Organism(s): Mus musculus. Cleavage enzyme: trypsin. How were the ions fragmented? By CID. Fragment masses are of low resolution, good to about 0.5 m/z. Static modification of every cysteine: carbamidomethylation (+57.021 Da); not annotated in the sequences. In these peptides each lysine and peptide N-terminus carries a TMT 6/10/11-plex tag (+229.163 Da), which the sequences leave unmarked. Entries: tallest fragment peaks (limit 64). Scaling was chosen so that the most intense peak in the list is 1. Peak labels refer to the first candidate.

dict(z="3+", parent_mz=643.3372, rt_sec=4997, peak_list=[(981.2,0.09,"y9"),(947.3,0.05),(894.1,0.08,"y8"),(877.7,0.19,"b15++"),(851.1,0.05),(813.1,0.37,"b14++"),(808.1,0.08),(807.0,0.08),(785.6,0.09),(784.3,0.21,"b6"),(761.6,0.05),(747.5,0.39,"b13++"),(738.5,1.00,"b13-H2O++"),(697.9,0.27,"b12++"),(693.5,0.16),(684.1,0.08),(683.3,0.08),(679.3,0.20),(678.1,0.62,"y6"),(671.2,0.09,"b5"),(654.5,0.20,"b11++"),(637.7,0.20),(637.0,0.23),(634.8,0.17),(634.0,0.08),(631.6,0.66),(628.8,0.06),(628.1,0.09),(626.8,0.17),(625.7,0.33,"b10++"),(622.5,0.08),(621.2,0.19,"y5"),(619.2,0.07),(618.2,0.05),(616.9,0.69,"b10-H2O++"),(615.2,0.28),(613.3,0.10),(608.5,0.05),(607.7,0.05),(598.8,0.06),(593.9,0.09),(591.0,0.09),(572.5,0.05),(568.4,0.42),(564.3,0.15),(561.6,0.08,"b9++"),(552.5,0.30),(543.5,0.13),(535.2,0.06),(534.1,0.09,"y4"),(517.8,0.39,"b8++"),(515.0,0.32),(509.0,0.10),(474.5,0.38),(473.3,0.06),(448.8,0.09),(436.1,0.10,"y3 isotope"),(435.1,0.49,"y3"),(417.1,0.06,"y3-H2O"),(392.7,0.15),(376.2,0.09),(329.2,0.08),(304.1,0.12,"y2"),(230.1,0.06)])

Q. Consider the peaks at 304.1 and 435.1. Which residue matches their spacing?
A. Between the peaks lies a gap of 131.0, matching methionine (M), for which the residue mass is 131.0.

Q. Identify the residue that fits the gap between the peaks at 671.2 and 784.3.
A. With a residue mass of 113.1, leucine or isoleucine (L/I) matches the gap of 113.1.

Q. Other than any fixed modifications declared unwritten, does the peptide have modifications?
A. Nope.

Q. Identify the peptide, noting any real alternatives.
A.
  SVLAALYSSEGSVMER: 0.99

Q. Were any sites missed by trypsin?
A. None were missed.

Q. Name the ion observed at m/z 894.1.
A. The ion observed at m/z 894.1 is y8. It represents the last 8 residues (SEGSVMER), charge 1+.

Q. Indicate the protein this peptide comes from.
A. cGMP-dependent 3',5'-cyclic phosphodiesterase (Pde2a, Q922S4), residues 712 to 727 (other genes whose proteins hold it: 1).